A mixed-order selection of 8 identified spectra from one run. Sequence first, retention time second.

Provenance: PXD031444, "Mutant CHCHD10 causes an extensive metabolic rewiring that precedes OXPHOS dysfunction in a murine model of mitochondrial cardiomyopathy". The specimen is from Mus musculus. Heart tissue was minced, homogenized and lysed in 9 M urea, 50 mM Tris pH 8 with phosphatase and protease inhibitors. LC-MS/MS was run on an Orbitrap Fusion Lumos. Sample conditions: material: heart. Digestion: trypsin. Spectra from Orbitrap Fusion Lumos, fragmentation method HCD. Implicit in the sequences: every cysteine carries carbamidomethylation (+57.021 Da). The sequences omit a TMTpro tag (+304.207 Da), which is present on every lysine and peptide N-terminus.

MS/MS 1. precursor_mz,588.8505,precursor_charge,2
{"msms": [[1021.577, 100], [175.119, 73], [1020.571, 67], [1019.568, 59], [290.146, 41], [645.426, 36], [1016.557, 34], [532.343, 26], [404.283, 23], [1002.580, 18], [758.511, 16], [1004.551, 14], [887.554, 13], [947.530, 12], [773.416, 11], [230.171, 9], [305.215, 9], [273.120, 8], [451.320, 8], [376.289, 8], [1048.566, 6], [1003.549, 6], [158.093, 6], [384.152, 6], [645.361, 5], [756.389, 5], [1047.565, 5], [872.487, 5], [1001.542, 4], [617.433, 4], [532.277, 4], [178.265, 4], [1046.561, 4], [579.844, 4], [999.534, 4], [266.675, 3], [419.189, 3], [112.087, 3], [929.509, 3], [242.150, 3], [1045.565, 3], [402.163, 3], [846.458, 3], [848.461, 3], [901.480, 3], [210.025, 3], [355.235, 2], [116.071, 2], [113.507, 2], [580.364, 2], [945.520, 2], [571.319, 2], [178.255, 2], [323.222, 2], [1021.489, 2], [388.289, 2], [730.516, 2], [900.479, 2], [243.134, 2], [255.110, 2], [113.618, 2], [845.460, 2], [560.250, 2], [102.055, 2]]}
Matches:
* VQLIEDR	strong
Peak labels: 175.12 y1; 290.15 y2; 419.19 y3; 532.28 y4; 645.36 y5; 773.42 y6; 404.28 b1; 532.34 b2; 645.43 b3; 758.51 b4; 887.55 b5; 1002.58 b6; 158.09 y1-17; 273.12 y2-17; 402.16 y3-17; 756.39 y6-17; 376.29 a1; 617.43 a3; 730.52 a4; 579.84 p-18^2; 242.15 internal-QL; 243.13 internal-IE; 355.24 internal-QLI; 102.06 Imm-E; 112.09 Imm-R-17; 305.22 whole tag
tR = 45.3 min

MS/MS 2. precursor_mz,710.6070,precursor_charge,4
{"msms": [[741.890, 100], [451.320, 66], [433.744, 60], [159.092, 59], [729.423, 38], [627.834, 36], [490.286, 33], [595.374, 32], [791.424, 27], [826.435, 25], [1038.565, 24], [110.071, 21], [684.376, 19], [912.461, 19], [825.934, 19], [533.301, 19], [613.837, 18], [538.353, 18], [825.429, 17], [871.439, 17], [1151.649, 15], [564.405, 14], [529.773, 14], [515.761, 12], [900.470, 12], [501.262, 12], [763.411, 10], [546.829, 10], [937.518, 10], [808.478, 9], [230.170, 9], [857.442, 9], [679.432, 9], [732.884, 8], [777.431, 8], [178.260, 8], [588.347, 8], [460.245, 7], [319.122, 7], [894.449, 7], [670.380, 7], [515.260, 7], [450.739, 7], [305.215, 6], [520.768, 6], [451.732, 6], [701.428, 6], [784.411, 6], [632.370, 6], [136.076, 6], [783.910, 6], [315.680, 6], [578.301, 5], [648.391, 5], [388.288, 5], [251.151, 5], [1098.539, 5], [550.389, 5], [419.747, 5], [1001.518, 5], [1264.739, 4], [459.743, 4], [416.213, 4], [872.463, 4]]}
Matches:
* AQQMHTGPVLDVCWSDDGSK	very strong
Peak labels: 451.32 y1; 538.35 y2; 595.37 y3; 825.43 y5; 912.46 y6; 1098.54 y7; 632.37 b3; 763.41 b4; 900.47 b5; 450.74 b5^2; 1001.52 b6; 501.26 b6^2; 529.77 b7^2; 578.30 b8^2; 627.83 b9^2; 684.38 b10^2; 741.89 b11^2; 791.42 b12^2; 871.44 b13^2; 894.45 y6-18; 520.77 b7-18^2; 732.88 b11-18^2; 110.07 Imm-H; 159.09 Imm-W; 305.22 whole tag
tR = 61.4 min

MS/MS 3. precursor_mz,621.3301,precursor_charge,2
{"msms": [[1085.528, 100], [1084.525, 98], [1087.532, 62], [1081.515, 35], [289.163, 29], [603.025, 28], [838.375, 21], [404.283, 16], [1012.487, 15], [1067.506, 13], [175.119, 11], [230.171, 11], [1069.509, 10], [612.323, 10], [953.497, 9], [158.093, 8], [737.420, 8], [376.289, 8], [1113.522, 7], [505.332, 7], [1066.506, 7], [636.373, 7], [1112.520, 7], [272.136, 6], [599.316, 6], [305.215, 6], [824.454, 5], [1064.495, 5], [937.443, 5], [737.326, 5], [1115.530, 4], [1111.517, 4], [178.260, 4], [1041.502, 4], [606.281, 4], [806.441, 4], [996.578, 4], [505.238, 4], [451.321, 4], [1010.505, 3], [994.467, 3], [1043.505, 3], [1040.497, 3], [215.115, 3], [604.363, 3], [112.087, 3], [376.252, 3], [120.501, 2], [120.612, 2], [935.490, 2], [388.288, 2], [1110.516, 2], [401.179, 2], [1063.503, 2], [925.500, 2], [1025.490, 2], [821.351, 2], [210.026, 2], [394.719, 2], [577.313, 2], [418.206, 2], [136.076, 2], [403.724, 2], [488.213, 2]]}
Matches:
* VTMTSEGGR	very strong
Peak labels: 175.12 y1; 289.16 y3; 418.21 y4; 505.24 y5; 606.28 y6; 737.33 y7; 838.38 y8; 404.28 b1; 505.33 b2; 636.37 b3; 737.42 b4; 824.45 b5; 953.50 b6; 158.09 y1-17; 215.12 y2-17; 272.14 y3-17; 401.18 y4-17; 488.21 y5-17; 821.35 y8-17; 806.44 b5-18; 935.49 b6-18; 376.29 a1; 925.50 a6; 612.32 p-18^2; 112.09 Imm-R-17; 305.22 whole tag
tR = 20.3 min

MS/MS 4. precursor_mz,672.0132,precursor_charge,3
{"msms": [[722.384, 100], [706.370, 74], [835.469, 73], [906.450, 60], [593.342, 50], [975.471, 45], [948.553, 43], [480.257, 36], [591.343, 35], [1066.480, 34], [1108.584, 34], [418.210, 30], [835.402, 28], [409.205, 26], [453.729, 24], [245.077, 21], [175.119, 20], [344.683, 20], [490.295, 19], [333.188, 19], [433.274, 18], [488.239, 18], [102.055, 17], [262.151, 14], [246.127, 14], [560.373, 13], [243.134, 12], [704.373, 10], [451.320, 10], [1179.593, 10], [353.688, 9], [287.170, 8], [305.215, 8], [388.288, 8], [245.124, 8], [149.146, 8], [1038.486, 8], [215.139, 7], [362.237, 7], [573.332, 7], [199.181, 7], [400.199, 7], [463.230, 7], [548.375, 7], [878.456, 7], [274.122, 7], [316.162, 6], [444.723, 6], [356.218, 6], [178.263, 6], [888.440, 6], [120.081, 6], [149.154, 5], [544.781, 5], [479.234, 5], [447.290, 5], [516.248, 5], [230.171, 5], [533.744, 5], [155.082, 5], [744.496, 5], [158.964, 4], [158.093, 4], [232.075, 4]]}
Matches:
* GAGTDEACLIEIFASR	very strong
Peak labels: 175.12 y1; 262.15 y2; 333.19 y3; 480.26 y4; 593.34 y5; 722.38 y6; 835.47 y7; 948.55 y8; 1108.58 y9; 362.24 b1; 433.27 b2; 490.30 b3; 591.34 b4; 706.37 b5; 906.45 b7; 1066.48 b8; 158.09 y1-17; 245.12 y2-17; 316.16 y3-17; 463.23 y4-17; 704.37 y6-18; 573.33 b4-18; 888.44 b7-18; 878.46 a7; 1038.49 a8; 215.14 internal-IE-28; 232.08 internal-AC; 243.13 internal-IE; 245.08 internal-DE; 246.13 internal-CL-28; 274.12 internal-CL; 356.22 internal-LIE; 516.25 internal-CLIE; 102.06 Imm-E; 120.08 Imm-F; 305.22 whole tag
tR = 92.4 min

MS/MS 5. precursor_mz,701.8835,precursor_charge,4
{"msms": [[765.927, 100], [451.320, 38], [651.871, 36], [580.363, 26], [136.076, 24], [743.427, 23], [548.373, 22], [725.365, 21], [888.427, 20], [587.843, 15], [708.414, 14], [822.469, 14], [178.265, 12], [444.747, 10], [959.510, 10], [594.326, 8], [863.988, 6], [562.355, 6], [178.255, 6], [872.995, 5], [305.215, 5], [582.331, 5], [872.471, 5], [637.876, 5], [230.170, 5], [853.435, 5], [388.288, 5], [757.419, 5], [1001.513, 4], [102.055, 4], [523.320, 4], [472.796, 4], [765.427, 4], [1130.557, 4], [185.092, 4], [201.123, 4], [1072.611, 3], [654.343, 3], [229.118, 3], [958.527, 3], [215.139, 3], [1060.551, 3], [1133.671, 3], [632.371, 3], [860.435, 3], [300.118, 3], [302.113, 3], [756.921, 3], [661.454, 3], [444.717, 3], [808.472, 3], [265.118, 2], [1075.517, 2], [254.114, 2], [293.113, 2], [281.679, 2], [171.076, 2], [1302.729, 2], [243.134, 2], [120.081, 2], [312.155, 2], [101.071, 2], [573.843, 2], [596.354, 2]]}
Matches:
* RIQEITEQLDITTSEYEK	very strong
Peak labels: 451.32 y1; 580.36 y2; 743.43 y3; 872.47 y4; 959.51 y5; 1060.55 y6; 472.80 b5^2; 523.32 b6^2; 587.84 b7^2; 1302.73 b8; 651.87 b8^2; 708.41 b9^2; 765.93 b10^2; 822.47 b11^2; 873.00 b12^2; 562.36 y2-18; 281.68 y2-18^2; 756.92 b10-18^2; 757.42 b10-17^2; 863.99 b12-18^2; 958.53 b14-17^2; 201.12 internal-LD-28; 215.14 internal-IT; 229.12 internal-LD; 243.13 internal-EI; 265.12 internal-EY-28; 293.11 internal-EY; 101.07 Imm-Q; 102.06 Imm-E; 136.08 Imm-Y; 305.22 whole tag
tR = 76.1 min

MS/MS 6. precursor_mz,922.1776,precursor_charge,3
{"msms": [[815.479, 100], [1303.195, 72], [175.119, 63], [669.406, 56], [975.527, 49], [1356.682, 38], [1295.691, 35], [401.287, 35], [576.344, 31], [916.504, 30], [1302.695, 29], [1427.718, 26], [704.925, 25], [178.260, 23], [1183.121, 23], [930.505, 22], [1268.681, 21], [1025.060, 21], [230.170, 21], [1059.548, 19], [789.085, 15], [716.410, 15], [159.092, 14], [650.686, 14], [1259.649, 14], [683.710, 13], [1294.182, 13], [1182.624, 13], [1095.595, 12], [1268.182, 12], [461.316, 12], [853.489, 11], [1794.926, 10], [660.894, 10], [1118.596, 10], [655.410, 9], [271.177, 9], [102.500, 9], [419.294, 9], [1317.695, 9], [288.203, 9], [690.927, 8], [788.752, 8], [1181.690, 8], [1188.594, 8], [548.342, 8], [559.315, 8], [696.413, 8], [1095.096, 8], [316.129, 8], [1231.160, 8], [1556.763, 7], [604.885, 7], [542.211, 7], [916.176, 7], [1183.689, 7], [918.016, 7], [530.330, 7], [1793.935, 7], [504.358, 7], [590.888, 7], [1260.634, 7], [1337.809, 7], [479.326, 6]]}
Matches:
* RDSKLEAPAEEDVWEILR	very strong
Peak labels: 175.12 y1; 288.20 y2; 401.29 y3; 530.33 y4; 716.41 y5; 815.48 y6; 930.51 y7; 1059.55 y8; 1188.59 y9; 1356.68 y11; 1427.72 y12; 1556.76 y13; 1095.10 y16^2; 461.32 b1; 576.34 b2; 548.34 b4^2; 604.89 b5^2; 1337.81 b6; 669.41 b6^2; 704.93 b7^2; 853.49 b10^2; 918.02 b11^2; 975.53 b12^2; 1025.06 b13^2; 1182.62 b15^2; 271.18 y2-17; 559.32 b2-17; 660.89 b6-17^2; 696.41 b7-17^2; 916.18 p-18^3; 916.50 p-17^3; 316.13 internal-WE; 542.21 internal-PAEED; 159.09 Imm-W; 1095.60 y16^2 isotope; 1183.12 b15^2 isotope
tR = 78.0 min

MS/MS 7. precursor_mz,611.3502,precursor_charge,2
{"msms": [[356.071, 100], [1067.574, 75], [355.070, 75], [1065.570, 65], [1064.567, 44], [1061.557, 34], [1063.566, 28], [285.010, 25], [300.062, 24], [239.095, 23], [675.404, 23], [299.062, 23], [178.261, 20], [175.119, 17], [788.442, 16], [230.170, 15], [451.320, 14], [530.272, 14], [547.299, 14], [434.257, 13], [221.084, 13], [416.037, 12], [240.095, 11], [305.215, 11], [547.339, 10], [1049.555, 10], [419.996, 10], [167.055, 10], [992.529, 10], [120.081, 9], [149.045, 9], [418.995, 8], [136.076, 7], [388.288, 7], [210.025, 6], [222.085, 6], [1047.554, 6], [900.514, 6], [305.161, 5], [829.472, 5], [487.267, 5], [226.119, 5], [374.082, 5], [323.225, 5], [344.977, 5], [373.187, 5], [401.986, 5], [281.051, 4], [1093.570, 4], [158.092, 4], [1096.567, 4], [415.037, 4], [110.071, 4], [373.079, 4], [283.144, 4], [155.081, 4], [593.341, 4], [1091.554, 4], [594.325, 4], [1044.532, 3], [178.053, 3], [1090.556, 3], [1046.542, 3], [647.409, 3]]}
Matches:
* EIQPGAFR	very strong
Peak labels: 175.12 y1; 547.30 y5; 788.44 y7; 434.26 b1; 547.34 b2; 675.40 b3; 829.47 b5; 900.51 b6; 158.09 y1-17; 305.16 y2-17; 530.27 y5-17; 647.41 a3; 120.08 Imm-F; 305.22 whole tag
tR = 39.0 min

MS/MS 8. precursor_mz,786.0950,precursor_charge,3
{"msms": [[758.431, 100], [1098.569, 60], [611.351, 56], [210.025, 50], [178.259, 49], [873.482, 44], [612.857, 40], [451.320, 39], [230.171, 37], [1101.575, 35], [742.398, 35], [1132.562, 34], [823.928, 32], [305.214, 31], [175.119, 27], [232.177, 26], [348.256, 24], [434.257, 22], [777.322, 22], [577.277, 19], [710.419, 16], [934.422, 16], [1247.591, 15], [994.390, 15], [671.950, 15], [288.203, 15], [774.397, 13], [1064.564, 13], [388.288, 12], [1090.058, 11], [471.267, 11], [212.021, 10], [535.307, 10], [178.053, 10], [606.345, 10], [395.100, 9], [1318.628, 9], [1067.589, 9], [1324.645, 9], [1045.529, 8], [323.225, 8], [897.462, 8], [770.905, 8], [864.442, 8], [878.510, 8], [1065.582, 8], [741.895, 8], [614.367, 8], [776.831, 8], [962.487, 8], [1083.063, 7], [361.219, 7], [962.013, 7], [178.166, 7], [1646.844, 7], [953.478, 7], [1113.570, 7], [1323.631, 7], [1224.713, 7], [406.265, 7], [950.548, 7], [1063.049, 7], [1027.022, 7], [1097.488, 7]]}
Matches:
* ETAKADSGDYVCK	very strong
Peak labels: 451.32 y1; 611.35 y2; 710.42 y3; 873.48 y4; 1045.53 y6; 1132.56 y7; 1247.59 y8; 1318.63 y9; 962.01 y12^2; 434.26 b1; 535.31 b2; 606.35 b3; 1224.71 b6; 612.86 b6^2; 742.40 b9^2; 1646.84 b10; 823.93 b10^2; 953.48 b12^2; 406.27 a1; 305.21 whole tag
tR = 34.0 min